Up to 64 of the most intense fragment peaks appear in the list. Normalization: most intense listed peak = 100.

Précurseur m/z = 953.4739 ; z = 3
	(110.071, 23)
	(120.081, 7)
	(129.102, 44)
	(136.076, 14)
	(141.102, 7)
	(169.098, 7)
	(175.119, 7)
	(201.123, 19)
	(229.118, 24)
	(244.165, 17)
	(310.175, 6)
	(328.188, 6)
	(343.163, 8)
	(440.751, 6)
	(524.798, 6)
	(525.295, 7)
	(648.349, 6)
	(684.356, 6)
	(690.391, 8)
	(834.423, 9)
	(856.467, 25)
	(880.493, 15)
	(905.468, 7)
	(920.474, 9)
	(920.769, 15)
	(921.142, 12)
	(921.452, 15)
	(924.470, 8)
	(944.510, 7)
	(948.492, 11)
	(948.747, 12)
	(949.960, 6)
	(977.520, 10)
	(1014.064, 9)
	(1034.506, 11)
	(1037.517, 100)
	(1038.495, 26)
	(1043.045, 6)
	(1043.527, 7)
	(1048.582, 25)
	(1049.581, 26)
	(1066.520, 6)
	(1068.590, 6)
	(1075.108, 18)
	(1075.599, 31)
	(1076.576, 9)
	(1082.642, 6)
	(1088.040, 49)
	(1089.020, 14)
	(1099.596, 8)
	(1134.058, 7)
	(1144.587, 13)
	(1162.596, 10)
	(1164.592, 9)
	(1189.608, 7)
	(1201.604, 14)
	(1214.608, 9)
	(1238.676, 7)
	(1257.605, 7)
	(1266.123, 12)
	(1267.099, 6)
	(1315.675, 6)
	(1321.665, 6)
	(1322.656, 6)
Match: EVVENLTPEQC(pam)QAALKEAWTGAFPR
Match probability: 0.65
Runners-up: something unlisted, probability 0.35
Neutral mass: 2857.400 Da
Fragment annotation: 1037.517 y18^2, 1088.040 y19^2, 229.118 b2, 201.123 a2, 1201.604 y21^2, 1144.587 y20^2, 1266.123 y22^2, 1034.506 y9, 1162.596 y10, 834.423 y7, 343.163 internal VEN, 924.470 y16^2, 120.081 immonium F, 175.119 y1, 1257.605 y22-NH3^2, 905.468 y8, 684.356 b6, 310.175 b3-H2O, 328.188 b3, 1315.675 y23^2, 648.349 y6

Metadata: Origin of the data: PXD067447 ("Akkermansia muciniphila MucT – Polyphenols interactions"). Sample from Akkermansia muciniphila ATCC BAA-835. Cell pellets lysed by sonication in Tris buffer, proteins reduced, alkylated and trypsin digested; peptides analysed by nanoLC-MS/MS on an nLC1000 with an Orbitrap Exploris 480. The sample: strain: MucT (ATCC BAA-835); material: cells; medium: basal medium; treatment: vehicle control; time: 12 h. Peptides were produced with trypsin as the protease. Recorded with HCD fragmentation (instrument: Orbitrap Exploris 480).